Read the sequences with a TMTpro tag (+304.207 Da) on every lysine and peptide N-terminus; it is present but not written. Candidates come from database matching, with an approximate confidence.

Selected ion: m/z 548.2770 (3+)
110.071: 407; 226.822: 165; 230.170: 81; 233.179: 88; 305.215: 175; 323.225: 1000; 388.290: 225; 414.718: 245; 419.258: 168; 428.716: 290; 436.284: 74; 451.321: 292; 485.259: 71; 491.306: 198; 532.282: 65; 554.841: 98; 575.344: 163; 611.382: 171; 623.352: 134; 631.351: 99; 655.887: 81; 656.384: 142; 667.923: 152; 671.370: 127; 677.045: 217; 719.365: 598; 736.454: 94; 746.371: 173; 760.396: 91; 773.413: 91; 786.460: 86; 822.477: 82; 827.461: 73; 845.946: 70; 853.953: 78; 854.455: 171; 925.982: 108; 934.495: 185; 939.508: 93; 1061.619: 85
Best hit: YYDHEVQGATR
Assignment confidence: fairly high, 90%
Close rivals: n/a
Mods: only the fixed ones; Elemental formula: C66[13C]7H108N18[15N]2O23; Theoretical neutral mass: 1641.8072 Da; Cleavages seen: 4 of 10; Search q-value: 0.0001; Protein: Phosphoribosylformylglycinamidine synthase subunit PurL (purL, Q6MIZ0); Precursor neutral mass: 1641.809 Da
Explained peaks: imm H at 110.07, whole tag at 305.22, y5 at 532.28, b2 at 631.35, b3 at 746.37, y7 at 760.40

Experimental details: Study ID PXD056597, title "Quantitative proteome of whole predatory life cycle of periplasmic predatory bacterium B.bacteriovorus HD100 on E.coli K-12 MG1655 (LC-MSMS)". The analysed material came from Bdellovibrio bacteriovorus HD100. Sample conditions: strain: HD100 and K-12 MG1655; material: cell pellet; genotype: wild type; medium: Ca/HEPES buffer. Protease: trypsin. Data acquired on Orbitrap Fusion Lumos.